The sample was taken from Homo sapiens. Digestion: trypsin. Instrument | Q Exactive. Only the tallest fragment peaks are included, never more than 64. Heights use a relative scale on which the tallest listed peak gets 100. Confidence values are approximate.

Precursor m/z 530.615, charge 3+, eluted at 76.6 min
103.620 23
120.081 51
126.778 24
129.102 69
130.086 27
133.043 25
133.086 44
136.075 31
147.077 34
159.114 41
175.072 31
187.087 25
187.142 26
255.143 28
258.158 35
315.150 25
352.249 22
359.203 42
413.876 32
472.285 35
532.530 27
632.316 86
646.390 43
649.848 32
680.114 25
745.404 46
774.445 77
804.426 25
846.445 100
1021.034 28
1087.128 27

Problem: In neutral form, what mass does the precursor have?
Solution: It is 1588.823 Da, since (m/z − 1.00728) × 3 gives that value.

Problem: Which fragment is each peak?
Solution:
  846.445 y(7)
  632.316 y(5)
  745.404 y(6)
  359.203 y(3)
  472.285 y(4)
  147.077 a(2)
  649.848 y(10)-H2O++
  175.072 b(2)
  255.143 y(2)-NH3
  133.043 Imm-C(cam)

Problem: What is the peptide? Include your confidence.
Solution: SSVDLK(gg)TLC(cam)ISPR
Probability correct: 0.99

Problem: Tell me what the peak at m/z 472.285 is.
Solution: The signal at m/z 472.285 corresponds to y(4), namely the last 4 residues (ISPR), charge 1+.

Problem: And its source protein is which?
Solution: Exosome complex component RRP42 (EXOSC7, Q15024), residues 117 to 129.

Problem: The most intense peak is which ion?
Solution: That's y(7) at m/z 846.445, in other words the last 7 residues (TLCISPR), charge 1+.